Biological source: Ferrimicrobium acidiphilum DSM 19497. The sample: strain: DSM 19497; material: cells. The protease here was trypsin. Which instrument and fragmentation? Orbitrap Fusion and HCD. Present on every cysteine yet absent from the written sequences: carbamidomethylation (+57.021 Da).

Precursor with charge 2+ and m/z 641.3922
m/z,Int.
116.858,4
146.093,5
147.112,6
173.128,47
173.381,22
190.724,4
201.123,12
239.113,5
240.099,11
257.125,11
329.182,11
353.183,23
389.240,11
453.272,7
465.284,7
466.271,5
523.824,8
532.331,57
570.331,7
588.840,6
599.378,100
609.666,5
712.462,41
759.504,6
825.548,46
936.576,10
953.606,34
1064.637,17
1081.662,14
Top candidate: SIQQLLPLLEK
Confidence: 0.99
Modifications: none | Calculated monoisotopic mass: 1280.7704 Da | Mass error: -0.4 ppm | Bond coverage: 7 of 10 | Protein match: Chaperonin GroEL (groEL2, A0A0D8FX83) | Protein positions: 227-237 | Taxon: Ferrimicrobium acidiphilum | Measured neutral mass: 1280.770 Da
Annotated peaks: 599.378: y5, 532.331: y9-18^2+, 173.128: a2, 825.548: y7, 712.462: y6, 953.606: y8, 1064.637: y9-17, 1081.662: y9, 201.123: b2, 257.125: internal QQ, 329.182: b3, 389.240: y3, 936.576: y8-17, 453.272: internal PLLE, 570.331: b5, 147.112: y1